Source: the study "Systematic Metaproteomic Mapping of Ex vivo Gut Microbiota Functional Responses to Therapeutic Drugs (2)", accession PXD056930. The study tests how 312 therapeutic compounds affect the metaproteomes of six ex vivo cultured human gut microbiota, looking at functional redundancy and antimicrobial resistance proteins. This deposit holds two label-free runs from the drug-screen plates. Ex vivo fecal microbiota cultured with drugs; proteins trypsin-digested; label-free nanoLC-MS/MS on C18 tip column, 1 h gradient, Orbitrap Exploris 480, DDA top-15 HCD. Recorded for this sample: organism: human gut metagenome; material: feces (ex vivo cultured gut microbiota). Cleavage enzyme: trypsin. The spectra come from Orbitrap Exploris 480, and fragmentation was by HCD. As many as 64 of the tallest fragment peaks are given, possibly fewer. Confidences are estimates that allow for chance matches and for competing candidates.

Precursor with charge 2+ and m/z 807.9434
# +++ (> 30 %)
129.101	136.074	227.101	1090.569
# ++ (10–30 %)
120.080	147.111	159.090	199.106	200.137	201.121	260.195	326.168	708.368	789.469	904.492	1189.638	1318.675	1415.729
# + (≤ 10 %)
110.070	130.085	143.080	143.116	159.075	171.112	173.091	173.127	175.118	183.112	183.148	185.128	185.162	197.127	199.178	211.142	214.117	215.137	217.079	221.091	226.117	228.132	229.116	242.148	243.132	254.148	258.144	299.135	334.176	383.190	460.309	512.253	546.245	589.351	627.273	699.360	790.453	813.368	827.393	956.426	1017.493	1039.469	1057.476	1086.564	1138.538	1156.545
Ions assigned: 129.101 y1-H2O | 130.085 y1-NH3 | 147.111 y1 | 159.090 W immonium | 183.112 b2-NH3 | 200.137 b2 | 260.195 y2 | 326.168 int. PEV | 460.309 y4 | 589.351 y5 | 627.273 int. PEVWD | 699.360 y12-H2O²⁺ | 708.368 y12²⁺ | 789.469 y7 | 904.492 y8 | 1090.569 y9 | 1138.538 b10-NH3 | 1189.638 y10 | 1318.675 y11 | 1415.729 y12
Rank 1: AKPEVWDSLETVIK (confident, 99%)
Elemental formula: C74H119N17O23; Precursor mass error: +3.6 ppm; Share of listed intensity explained: 53%; Backbone bonds with an ion: 10 of 13; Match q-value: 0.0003; Precursor neutral mass: 1613.872 Da; Residues the ladder does not order: A1-K2, S8-L9, T11-V12